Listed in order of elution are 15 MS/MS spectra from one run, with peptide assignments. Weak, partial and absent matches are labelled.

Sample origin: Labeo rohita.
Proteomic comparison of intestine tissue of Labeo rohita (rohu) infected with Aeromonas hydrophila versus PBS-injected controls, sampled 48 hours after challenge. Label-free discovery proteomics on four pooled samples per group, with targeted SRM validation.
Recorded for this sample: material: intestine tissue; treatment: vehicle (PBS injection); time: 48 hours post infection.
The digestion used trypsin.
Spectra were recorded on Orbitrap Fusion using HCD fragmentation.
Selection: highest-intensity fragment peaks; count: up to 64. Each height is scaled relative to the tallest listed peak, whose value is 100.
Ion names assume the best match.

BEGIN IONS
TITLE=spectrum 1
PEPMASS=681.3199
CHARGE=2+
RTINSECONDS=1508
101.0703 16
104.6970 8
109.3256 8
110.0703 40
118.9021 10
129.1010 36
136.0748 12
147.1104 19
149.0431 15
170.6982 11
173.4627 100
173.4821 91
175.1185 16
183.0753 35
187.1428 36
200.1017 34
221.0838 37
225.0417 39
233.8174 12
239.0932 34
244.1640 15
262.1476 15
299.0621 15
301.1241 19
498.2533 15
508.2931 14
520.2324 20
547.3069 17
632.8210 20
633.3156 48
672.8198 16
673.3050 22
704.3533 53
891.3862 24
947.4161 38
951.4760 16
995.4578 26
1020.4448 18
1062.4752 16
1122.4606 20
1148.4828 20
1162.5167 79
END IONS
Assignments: 1162.52 is y10, 704.35 is y6, 633.32 is y5, 183.08 is b2-17, 200.10 is b2, 520.23 is y4, 101.07 is imm Q, 175.12 is y1, 262.15 is y2
Candidates, best first:
1) AQTNNEALEESR [strong]
Mods: none | Backbone bonds with an ion: 6 of 11 | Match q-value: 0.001

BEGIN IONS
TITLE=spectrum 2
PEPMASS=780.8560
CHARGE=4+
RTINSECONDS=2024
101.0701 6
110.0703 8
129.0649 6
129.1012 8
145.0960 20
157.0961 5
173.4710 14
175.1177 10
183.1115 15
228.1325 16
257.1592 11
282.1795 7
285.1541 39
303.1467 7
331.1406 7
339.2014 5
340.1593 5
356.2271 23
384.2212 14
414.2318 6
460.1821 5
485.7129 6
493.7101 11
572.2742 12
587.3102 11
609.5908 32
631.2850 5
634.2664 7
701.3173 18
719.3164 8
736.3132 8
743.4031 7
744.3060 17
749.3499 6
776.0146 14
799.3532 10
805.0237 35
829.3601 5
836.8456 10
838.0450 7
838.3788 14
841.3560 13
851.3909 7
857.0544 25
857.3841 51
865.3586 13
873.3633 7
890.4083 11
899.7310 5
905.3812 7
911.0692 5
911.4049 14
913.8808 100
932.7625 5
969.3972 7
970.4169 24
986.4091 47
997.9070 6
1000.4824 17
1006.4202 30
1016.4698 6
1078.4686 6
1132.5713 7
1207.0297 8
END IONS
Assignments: no assignments
Candidates, best first: unassigned

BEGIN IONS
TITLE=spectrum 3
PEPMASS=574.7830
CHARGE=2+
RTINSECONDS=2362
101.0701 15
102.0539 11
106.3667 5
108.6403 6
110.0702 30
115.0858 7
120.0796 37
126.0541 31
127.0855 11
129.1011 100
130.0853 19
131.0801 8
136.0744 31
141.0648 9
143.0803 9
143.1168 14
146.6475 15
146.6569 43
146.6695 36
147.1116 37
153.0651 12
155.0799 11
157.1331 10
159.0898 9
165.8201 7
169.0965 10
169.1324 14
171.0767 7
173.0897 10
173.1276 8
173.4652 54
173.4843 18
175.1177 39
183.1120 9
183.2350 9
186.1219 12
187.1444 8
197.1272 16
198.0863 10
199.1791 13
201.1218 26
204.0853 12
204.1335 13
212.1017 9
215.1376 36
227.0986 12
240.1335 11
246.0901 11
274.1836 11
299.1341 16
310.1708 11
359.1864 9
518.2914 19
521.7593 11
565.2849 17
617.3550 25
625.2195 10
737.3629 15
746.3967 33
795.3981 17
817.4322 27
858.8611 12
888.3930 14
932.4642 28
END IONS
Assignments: no assignments
Candidates, best first: unidentified

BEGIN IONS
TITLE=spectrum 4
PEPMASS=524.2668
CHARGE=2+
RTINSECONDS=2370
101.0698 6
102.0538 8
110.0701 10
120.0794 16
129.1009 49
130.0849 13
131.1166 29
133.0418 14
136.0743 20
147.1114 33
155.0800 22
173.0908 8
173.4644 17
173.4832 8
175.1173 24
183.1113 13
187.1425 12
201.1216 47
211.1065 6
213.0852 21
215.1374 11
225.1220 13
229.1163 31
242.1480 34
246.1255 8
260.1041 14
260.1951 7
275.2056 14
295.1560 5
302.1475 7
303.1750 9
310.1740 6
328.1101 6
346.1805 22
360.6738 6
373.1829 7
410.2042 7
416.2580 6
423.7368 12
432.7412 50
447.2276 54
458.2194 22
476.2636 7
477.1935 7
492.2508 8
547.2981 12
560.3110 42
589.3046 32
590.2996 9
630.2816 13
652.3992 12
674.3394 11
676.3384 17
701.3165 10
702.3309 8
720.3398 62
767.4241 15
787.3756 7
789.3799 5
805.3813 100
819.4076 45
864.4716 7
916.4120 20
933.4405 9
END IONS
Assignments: 720.34 is y7, 447.23 is y5, 201.12 is a2, 819.41 is y8, 560.31 is y6, 229.12 is b2, 175.12 is y1, 346.18 is y4, 133.04 is imm C(cam), 702.33 is y7-18, 102.05 is a1, 410.20 is y8(2+), 360.67 is y7(2+), 310.17 is b3-18, 211.11 is b2-18
Candidates, best first:
1) EVVC[+57.0215]LTGGGR [strong]
Mods: carbamidomethylation on C4 | Backbone bonds with an ion: 6 of 9 | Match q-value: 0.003
Probably co-isolated: LQEEMLQR [z=2] - 242.15 is b2, 303.18 is y2, 416.26 is y3, 547.30 is y4, 676.34 is y5, 805.38 is y6, 933.44 is y7

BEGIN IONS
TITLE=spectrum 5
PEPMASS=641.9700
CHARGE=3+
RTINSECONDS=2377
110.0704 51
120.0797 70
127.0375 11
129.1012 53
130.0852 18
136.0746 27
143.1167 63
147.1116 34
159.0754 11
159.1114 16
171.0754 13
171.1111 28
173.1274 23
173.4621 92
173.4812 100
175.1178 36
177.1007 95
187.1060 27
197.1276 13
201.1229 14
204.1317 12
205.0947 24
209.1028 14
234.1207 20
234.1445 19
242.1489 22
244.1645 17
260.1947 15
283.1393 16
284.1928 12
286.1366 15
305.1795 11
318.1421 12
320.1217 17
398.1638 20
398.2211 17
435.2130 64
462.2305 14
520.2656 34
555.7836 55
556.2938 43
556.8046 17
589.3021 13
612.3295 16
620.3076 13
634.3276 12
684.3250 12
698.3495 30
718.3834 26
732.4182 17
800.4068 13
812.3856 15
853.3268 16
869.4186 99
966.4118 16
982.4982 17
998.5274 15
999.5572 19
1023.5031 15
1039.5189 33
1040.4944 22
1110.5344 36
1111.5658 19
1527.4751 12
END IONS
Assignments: no assignments
Candidates, best first: no reliable match

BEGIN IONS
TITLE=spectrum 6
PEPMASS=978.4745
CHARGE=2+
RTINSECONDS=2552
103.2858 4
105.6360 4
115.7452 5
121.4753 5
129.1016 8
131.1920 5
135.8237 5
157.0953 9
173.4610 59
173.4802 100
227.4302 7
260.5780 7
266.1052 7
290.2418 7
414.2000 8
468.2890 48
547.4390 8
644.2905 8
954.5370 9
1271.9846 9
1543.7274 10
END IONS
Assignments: 468.29 is y4, 157.10 is a2, 954.54 is y10, 414.20 is b5
Candidates, best first:
1) SPAASSGGGDSQSGSALAPPVR [weak]

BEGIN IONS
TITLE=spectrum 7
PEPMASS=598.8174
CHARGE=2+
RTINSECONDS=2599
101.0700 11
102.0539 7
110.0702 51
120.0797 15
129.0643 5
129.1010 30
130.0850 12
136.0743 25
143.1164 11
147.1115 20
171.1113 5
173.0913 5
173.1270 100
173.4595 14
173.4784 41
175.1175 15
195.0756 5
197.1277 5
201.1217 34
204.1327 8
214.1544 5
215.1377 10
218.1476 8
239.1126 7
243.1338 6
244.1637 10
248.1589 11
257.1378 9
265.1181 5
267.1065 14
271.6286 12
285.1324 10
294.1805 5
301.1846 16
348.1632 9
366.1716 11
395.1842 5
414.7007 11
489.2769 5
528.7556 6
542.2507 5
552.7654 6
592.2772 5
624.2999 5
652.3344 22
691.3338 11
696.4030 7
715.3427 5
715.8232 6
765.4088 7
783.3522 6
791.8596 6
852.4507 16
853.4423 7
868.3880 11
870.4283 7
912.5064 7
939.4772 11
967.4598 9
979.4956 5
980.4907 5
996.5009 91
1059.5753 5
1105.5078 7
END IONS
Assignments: 173.13 is a2, 996.50 is y9, 201.12 is b2, 136.07 is imm Y, 652.33 is y5, 852.45 is y7, 175.12 is y1, 939.48 is y8, 489.28 is y4
Candidates, best first:
1) TVGSSIYINSR [strong]
Mods: none | Backbone bonds with an ion: 6 of 10 | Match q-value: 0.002

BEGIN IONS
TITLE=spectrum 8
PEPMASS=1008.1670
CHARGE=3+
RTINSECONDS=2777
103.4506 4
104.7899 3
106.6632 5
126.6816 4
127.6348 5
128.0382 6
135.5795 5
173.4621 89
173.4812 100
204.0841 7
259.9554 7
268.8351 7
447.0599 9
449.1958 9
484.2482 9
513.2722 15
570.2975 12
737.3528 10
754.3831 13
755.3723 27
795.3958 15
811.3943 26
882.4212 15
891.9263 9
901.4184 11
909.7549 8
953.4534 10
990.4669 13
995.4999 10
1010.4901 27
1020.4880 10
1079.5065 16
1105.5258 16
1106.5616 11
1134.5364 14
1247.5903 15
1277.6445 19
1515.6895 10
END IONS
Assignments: no assignments
Candidates, best first: no confident match

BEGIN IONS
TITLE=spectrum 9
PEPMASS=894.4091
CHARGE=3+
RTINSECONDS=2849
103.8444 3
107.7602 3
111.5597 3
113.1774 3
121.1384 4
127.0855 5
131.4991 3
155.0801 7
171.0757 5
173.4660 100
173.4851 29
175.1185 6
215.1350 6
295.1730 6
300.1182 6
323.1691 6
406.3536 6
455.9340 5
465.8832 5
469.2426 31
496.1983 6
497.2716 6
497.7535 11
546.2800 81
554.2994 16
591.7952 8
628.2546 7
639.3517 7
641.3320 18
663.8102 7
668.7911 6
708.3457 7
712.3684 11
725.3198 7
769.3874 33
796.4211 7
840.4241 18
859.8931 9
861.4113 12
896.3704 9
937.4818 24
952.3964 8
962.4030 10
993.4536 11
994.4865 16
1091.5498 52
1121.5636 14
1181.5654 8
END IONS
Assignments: no assignments
Candidates, best first: no confident match

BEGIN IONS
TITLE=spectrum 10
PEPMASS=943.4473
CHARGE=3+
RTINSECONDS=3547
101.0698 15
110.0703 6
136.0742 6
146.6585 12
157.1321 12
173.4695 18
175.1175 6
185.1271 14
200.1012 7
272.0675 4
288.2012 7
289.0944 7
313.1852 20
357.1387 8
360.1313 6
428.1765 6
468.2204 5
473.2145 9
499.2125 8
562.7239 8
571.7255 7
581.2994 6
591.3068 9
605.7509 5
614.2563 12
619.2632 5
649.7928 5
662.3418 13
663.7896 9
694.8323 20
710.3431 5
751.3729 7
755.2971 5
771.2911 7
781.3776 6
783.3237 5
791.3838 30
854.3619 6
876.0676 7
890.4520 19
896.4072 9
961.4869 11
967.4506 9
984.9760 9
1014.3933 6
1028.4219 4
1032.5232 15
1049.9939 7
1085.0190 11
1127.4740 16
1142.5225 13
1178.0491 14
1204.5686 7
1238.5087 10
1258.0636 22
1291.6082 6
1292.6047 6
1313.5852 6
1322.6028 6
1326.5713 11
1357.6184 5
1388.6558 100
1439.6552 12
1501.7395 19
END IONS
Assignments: no assignments
Candidates, best first: none found
Part of the spectrum fits: LAQC[+57.0215]ADAEGSSHVIPSGDAAVEASSELR [z=3] - 175.12 is y1, 185.13 is b2, 288.20 is y2, 313.19 is b3, 473.21 is b4, 591.31 is y5, 791.38 is y7, 890.45 is y8, 1291.61 is y13, 1326.57 is b13, 1439.66 is b14, 1501.74 is y15

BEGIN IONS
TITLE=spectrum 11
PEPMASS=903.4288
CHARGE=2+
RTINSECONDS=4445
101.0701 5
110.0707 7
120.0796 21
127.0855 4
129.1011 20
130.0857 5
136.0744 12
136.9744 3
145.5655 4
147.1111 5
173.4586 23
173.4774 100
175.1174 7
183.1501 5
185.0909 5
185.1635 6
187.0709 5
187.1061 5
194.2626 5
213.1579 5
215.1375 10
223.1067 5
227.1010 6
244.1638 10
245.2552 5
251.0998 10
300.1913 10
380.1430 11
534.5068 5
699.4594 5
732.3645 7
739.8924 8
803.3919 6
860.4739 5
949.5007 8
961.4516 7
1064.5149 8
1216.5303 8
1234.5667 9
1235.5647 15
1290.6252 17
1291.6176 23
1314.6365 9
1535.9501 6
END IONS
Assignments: no assignments
Candidates, best first: not identified

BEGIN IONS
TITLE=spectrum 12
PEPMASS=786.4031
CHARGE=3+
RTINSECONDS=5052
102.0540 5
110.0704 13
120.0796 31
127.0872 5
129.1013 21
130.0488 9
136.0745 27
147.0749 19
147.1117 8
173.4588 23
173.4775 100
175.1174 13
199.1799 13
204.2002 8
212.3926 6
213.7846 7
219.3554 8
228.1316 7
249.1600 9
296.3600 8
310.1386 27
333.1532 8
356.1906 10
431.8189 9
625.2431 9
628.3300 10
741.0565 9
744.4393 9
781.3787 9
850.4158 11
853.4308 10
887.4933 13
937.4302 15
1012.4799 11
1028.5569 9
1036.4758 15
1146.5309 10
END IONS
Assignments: no assignments
Candidates, best first: no peptide assigned

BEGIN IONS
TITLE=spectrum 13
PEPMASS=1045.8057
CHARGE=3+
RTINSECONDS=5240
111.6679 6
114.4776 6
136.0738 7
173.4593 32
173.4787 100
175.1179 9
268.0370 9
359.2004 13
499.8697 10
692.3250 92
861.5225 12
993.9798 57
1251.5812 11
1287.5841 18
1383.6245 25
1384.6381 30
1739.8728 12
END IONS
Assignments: no assignments
Candidates, best first: unassigned

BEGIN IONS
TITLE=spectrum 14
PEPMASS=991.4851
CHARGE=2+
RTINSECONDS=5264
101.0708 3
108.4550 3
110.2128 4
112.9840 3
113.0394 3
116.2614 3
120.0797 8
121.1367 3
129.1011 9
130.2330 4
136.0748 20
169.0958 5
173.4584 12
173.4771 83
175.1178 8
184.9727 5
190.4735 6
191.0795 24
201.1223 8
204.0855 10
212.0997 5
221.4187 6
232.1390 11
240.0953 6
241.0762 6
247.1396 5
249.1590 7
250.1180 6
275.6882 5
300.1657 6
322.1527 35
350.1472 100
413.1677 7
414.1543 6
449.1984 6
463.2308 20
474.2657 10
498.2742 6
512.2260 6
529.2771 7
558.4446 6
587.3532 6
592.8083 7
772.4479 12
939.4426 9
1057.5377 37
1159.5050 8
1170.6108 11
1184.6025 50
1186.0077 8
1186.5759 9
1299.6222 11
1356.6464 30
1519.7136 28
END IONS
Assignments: 350.15 is b2, 1184.60 is y11, 322.15 is a2, 1356.65 is y13, 1519.71 is y14, 136.07 is imm Y, 463.23 is b3, 772.45 is y7, 1299.62 is y12, 129.10 is y1-18, 592.81 is y11(2+), 300.17 is internal WI, 449.20 is internal IYGD, 101.07 is imm Q
Candidates, best first:
1) YWIYGDPEADAQVLDVK [strong]
Mods: none | Backbone bonds with an ion: 6 of 16 | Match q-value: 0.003

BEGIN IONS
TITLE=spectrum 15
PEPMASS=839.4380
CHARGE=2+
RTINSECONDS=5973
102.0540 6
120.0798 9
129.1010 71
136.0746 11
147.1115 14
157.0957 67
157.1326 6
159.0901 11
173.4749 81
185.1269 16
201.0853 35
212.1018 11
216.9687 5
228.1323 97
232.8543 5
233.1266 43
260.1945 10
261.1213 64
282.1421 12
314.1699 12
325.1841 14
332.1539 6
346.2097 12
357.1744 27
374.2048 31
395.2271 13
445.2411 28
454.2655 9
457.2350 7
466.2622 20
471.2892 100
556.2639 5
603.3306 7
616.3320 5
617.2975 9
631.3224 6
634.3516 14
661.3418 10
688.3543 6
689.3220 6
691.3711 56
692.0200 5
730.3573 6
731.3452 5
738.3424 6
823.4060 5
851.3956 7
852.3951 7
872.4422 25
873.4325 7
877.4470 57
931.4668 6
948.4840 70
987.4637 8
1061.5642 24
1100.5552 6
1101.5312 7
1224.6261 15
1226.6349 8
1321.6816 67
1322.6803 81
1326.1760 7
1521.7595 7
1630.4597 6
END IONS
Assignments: no assignments
Candidates, best first: not identified